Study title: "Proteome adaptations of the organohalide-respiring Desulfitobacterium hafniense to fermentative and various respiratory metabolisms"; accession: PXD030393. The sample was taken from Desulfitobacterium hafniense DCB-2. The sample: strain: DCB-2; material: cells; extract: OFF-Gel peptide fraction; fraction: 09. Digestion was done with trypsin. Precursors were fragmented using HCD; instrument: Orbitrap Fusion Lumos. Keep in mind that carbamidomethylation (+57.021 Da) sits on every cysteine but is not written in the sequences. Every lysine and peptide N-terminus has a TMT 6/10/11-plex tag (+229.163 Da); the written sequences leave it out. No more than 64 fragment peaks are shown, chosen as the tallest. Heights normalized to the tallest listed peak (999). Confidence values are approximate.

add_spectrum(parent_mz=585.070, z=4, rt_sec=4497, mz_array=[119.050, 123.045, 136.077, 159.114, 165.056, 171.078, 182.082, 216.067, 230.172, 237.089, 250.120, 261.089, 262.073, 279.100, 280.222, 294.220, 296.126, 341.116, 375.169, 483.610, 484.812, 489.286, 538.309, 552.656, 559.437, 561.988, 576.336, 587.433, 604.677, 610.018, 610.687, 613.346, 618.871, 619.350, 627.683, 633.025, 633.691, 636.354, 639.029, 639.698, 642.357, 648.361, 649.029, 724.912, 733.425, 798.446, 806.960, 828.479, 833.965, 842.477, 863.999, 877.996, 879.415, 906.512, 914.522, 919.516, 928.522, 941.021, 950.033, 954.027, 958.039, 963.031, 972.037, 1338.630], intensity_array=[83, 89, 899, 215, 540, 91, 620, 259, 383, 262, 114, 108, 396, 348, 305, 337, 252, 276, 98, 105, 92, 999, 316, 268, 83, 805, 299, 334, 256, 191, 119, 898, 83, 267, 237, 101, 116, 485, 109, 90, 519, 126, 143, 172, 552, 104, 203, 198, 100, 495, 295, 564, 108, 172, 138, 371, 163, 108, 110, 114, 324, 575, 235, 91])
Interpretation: KPFHERPDFAATSVNY
Assignment confidence: firm
Formula: C102[13C]8H163N25[15N]2O29
Monoisotopic mass: 2336.2319 Da
Intensity explained: 53%
Bond coverage: 10 of 15
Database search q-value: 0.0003
Protein match: Helicase domain protein (Dhaf_0637, B8FV56)
Residues: 1137-1152
Protein's organism: Desulfitobacterium hafniense
Specificity: one end was not made by the enzyme
Order taken from the database: P2-H4, E5-D8
Fragment matches: 182.082 = y1, 296.126 = y2, 587.433 = b1, 294.220 = b1++, 484.812 = b4++, 733.425 = b8++, 489.286 = b8+++, 806.960 = b9++, 538.309 = b9+++, 842.477 = b10++, 561.988 = b10+++, 877.996 = b11++, 928.522 = b12++, 619.350 = b12+++, 972.037 = b13++, 648.361 = b13+++, 279.100 = y2-NH3, 618.871 = b6-NH3++, 724.912 = b8-NH3++, 798.446 = b9-NH3++, 833.965 = b10-NH3++, 919.516 = b12-H2O++, 963.031 = b13-H2O++, 559.437 = a1, 136.077 = immonium Y, 230.172 = intact tag